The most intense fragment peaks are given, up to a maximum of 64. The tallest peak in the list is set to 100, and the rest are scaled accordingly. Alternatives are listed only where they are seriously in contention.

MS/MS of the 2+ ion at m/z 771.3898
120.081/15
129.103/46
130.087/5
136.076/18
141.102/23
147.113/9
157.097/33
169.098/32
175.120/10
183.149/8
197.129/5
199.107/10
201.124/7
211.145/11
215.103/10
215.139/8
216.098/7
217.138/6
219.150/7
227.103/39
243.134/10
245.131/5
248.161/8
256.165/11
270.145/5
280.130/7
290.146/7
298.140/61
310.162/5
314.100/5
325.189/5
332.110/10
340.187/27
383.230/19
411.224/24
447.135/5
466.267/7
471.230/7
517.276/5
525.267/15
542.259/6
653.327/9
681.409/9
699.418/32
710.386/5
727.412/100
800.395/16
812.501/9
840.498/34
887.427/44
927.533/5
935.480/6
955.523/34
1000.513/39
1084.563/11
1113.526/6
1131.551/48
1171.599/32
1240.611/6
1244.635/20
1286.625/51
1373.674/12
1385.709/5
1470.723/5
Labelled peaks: 298.14 -> b3 | 1131.55 -> b10 | 129.10 -> y1-H2O | 887.43 -> y7 | 1000.51 -> y8 | 169.10 -> b2 | 340.19 -> int(PEI) | 411.22 -> b4 | 141.10 -> a2 | 1244.64 -> y10 | 383.23 -> a4 | 136.08 -> imm Y | 800.40 -> y6 | 525.27 -> y4 | 120.08 -> imm F | 1373.67 -> y11 | 147.11 -> y1 | 653.33 -> y5 | 248.16 -> y2 | 280.13 -> b3-H2O | 471.23 -> int(PEIM) | 130.09 -> y1-NH3 | 270.15 -> a3 | 1470.72 -> y12
Match: APEIMLSFQNYTK
Chance of being right: 0.99
Elemental formula: C70H108N16O21S | Theoretical neutral mass: 1540.7596 Da | Precursor error: +3.6 ppm | Intensity explained: 47% | Precursor neutral mass: 1540.765 Da | Stretches of unproven order: none

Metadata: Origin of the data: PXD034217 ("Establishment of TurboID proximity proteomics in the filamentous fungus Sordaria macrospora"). The sample derives from Sordaria macrospora. Experimental condition: material: mycelium; medium: Sordaria Westergaard's medium with 50 nM biotin and 40 mg/L arginine; time: 4 days growth; treatment: biotin boost 10 µM, 30 min; extract: biotin affinity purification (Strep-Tactin). Digestion: trypsin. Spectra were acquired on Q Exactive HF. These are deconvoluted peaks, so an ion of higher charge, the precursor included, can appear at its 1+ m/z.